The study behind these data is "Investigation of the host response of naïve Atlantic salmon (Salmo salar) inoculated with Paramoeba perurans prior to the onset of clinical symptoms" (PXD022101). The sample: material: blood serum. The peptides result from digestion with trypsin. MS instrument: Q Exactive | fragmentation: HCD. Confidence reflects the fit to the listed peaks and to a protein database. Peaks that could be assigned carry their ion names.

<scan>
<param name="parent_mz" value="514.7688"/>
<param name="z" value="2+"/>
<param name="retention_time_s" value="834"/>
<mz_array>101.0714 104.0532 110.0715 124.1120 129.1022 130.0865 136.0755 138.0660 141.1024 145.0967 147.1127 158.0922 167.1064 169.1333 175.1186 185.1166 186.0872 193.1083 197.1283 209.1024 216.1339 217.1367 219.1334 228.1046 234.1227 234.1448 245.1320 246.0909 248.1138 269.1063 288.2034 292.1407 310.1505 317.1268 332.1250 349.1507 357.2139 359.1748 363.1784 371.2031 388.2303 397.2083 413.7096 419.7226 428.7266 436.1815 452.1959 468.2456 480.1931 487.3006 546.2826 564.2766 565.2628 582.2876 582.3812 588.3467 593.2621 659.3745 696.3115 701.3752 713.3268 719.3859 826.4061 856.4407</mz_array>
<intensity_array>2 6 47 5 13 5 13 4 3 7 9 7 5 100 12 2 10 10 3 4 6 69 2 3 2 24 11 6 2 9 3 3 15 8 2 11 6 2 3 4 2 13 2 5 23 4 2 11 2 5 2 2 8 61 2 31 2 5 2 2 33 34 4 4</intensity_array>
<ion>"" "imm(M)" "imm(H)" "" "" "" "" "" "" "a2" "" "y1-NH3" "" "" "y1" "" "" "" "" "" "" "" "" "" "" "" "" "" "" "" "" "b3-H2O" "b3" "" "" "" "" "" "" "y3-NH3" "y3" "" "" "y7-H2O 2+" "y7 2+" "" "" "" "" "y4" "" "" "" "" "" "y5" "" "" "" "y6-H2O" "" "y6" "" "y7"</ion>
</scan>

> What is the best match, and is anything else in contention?
TAHMTVNVR (almost certain, 99%)

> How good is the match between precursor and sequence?
Referenced to the computed m/z of 514.7689, the error is -0.2 ppm.